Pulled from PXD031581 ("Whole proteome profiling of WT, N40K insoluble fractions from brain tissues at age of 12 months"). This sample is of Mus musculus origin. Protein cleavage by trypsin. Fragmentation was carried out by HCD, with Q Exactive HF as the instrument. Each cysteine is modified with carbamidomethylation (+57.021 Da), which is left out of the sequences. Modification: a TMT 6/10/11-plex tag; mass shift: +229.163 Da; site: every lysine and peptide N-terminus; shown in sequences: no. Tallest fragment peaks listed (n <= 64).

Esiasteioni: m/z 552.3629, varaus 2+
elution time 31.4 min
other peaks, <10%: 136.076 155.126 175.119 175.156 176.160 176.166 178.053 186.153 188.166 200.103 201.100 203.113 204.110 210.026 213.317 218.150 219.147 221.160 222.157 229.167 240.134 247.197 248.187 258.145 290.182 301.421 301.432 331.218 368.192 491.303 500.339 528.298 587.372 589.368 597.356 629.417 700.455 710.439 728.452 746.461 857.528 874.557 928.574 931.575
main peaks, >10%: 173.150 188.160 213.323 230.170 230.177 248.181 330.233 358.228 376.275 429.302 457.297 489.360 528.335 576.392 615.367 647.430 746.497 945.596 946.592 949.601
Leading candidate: AGVASLK [probable]
Modifications: only the fixed ones | Chemical formula: C44[13C]8H92N10[15N]2O13 | Intensity explained: 66% | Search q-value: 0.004 | Species: Mus musculus
Marked peaks: tag ion = 230.170, b2 = 358.228, y1 = 376.275, a2 = 330.233, b3 = 457.297, y4 = 647.430, b5 = 615.367, b4 = 528.335, y3 = 576.392, y5 = 746.497, y2 = 489.360, a3 = 429.302, b6 = 728.452, b5-H2O = 597.356, b6-H2O = 710.439, a5 = 587.372, a4 = 500.339, a6 = 700.455, internal VAS-H2O = 240.134, internal VAS = 258.145, y4-H2O = 629.417